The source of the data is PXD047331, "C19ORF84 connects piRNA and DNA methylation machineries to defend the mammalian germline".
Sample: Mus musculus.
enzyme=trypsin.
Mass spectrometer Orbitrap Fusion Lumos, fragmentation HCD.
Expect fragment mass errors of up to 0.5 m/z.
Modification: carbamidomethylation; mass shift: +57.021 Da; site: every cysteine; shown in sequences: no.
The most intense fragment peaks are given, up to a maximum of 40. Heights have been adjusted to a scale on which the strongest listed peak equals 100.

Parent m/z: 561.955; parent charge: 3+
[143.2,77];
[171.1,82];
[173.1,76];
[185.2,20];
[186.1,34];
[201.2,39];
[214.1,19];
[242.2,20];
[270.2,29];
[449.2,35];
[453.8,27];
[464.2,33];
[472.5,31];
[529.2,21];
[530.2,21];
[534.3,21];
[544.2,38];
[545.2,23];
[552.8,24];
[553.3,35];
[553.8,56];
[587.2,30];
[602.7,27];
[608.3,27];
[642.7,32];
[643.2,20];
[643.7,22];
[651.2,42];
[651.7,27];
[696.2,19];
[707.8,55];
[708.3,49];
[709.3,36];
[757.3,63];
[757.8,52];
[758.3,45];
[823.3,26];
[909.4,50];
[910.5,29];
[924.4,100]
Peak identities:
a2 143.2
b2 171.1
a3 242.2
b3 270.2
y12+++ 472.5
y10++ 587.2
y11++ 651.2
y12++ 707.8
y13++ 757.3
Possible sequences:
- AVVLQAQNQM[Oxidation]TEAHK [0.90]
Mods: oxidation on M10 | Calculated monoisotopic mass: 1682.8410 Da | Protein's organism: Mus musculus | Observed mass: 1682.843 Da